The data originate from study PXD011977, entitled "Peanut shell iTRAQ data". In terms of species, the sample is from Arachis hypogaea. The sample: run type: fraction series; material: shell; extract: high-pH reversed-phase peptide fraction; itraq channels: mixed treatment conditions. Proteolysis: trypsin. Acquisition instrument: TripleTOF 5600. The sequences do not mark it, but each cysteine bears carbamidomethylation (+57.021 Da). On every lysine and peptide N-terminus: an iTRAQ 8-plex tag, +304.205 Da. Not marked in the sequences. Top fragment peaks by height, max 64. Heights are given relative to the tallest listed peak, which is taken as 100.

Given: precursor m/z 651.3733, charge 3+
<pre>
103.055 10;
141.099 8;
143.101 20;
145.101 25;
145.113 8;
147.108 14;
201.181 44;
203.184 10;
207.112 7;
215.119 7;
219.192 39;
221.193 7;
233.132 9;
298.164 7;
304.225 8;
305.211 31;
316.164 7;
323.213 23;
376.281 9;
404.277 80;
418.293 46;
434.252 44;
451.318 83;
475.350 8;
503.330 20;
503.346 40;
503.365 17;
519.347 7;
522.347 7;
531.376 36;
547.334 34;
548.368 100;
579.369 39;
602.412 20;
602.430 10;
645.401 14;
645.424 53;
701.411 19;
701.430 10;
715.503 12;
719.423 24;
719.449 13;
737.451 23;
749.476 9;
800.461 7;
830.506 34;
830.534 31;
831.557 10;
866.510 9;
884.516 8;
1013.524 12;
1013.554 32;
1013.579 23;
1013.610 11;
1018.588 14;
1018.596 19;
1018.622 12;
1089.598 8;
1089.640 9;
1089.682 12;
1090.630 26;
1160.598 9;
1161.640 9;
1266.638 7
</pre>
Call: VVFSFEFFPPK
ID confidence: 99%
Monoisotopic mass: 1951.1069 Da; Error: -4.5 ppm; Intensity explained: 37%; Bond coverage: 8 of 10
Fragment assignments: 305.211 [whole tag], 323.213 [y3²⁺], 376.281 [a1], 404.277 [b1], 451.318 [y1], 475.350 [a2], 503.346 [b2], 548.368 [y2], 645.424 [y3], 719.449 [b4-H2O], 737.451 [b4], 866.510 [b5-H2O], 884.516 [b5], 1013.554 [b6]